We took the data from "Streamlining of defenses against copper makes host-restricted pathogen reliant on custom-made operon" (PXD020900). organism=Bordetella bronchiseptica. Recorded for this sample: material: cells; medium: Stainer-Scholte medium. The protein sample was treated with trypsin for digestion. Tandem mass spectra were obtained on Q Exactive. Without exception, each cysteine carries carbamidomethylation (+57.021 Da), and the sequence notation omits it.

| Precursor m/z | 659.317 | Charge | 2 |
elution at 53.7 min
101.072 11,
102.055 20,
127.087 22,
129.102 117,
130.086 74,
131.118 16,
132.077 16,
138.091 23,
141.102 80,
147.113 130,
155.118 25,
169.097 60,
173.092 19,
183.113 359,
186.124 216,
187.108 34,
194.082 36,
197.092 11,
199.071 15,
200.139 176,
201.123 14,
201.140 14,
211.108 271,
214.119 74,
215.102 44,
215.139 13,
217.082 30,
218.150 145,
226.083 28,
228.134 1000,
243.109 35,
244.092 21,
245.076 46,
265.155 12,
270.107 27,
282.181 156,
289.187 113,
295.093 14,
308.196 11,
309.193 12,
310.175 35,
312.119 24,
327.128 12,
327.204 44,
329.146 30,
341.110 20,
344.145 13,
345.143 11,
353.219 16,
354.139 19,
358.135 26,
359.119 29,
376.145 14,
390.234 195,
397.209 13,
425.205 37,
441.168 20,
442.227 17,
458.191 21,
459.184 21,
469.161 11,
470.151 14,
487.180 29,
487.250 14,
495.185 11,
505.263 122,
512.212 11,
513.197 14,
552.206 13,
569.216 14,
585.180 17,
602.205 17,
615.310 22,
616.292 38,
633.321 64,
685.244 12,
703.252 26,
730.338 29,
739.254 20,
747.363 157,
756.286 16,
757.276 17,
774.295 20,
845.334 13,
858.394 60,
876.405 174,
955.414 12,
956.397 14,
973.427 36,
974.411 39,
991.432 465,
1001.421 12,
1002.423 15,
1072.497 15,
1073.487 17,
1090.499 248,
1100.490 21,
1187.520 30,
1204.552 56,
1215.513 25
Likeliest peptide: LNVDENQDTAAK
Estimated confidence: high, 99%
Mods: none; Chemical formula: C53H88N16O23; Monoisotopic mass: 1316.6208 Da; Explained intensity: 78%; Backbone bonds with an ion: 11 of 11; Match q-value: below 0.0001; Species: Bordetella bronchiseptica; Neutral mass: 1316.619 Da
Marked peaks: 147.11 -> y1 | 218.15 -> y2 | 289.19 -> y3 | 390.23 -> y4 | 505.26 -> y5 | 633.32 -> y6 | 747.36 -> y7 | 876.41 -> y8 | 991.43 -> y9 | 1090.50 -> y10 | 1204.55 -> y11 | 228.13 -> b2 | 327.20 -> b3 | 442.23 -> b4 | 1100.49 -> b10 | 129.10 -> y1-H2O | 130.09 -> y1-NH3 | 201.12 -> y2-NH3 | 487.25 -> y5-H2O | 615.31 -> y6-H2O | 616.29 -> y6-NH3 | 730.34 -> y7-NH3 | 858.39 -> y8-H2O | 973.43 -> y9-H2O | 974.41 -> y9-NH3 | 1072.50 -> y10-H2O | 1187.52 -> y11-NH3 | 211.11 -> b2-NH3 | 309.19 -> b3-H2O | 310.18 -> b3-NH3 | 425.21 -> b4-NH3 | 200.14 -> a2 | 173.09 -> internal TA | 186.12 -> internal NV-CO | 187.11 -> internal VD-CO | 199.07 -> internal DT-H2O | 214.12 -> internal NV | 215.10 -> internal VD | 217.08 -> internal DT | 226.08 -> internal EN-H2O | 243.11 -> internal NQ | 244.09 -> internal EN | 245.08 -> internal DE | 327.13 -> internal QDT-H2O | 329.15 -> internal NVD | 341.11 -> internal DEN-H2O | 344.15 -> internal VDE | 345.14 -> internal QDT | 358.14 -> internal NQD | 359.12 -> internal DEN | 458.19 -> internal NVDE | 459.18 -> internal NQDT | 487.18 -> internal DENQ | 101.07 -> Q immonium | 102.06 -> E immonium